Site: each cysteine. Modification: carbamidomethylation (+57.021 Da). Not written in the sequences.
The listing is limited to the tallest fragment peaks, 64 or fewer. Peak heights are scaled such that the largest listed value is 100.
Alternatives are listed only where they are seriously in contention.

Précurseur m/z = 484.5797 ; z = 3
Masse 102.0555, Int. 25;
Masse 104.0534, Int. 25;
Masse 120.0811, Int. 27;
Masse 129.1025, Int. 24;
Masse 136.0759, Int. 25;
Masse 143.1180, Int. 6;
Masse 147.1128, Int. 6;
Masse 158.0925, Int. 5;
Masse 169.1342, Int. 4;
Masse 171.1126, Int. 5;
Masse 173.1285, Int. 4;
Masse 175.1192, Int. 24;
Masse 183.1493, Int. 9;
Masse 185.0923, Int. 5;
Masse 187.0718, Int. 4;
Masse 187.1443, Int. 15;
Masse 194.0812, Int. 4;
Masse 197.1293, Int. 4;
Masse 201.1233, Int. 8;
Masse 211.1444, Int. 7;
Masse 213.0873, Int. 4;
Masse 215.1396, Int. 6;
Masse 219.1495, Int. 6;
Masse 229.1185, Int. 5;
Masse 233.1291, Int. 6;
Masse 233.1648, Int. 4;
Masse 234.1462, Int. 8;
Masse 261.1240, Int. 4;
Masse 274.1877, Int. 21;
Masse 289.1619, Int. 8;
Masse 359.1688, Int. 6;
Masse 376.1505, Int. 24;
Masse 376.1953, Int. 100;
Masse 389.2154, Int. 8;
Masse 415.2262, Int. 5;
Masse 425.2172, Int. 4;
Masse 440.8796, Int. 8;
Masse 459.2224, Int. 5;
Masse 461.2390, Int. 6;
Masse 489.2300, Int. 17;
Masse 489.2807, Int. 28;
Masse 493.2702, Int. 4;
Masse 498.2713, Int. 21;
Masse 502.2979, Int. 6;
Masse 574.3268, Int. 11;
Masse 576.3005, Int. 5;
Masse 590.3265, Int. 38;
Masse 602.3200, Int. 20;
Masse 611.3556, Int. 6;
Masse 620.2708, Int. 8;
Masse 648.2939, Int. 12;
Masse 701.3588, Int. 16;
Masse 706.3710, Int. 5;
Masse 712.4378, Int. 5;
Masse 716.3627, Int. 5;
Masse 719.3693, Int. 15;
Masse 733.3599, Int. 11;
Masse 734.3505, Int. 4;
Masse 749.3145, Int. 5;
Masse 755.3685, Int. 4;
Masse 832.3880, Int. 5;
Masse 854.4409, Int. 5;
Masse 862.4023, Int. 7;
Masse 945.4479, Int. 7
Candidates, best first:
#1 LPYDLMETISNR: 99%
Modifications: none
Monoisotopic mass: 1450.7126 Da
Matched intensity: 66%
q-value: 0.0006
Measured neutral mass: 1450.717 Da
Order taken from the database: L1-P2, Y3-D4
Interpreted peaks:
102.0555,Imm-E
104.0534,Imm-M
136.0759,Imm-Y
158.0925,y1-NH3
173.1285,internal IS-CO
175.1192,y1
183.1493,a2
187.1443,internal TI-CO
197.1293,internal TI-H2O
201.1233,internal IS
211.1444,b2
215.1396,internal TI
229.1185,internal DL
233.1291,internal PY-CO
261.1240,internal PY
289.1619,y2
359.1688,y3-NH3
376.1505,internal PYD
376.1953,y3
461.2390,a4
489.2300,b4
489.2807,y4
574.3268,a5
590.3265,y5
602.3200,b5
701.3588,y6-H2O
719.3693,y6
733.3599,b6
749.3145,internal PYDLME
862.4023,b7
945.4479,b8-H2O

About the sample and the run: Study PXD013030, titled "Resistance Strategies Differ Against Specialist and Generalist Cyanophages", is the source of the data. Sample details: organism: Synechococcus; treatment: cyanophage infection. The digestion used trypsin. Fragmentation was carried out by HCD, with Q Exactive as the instrument.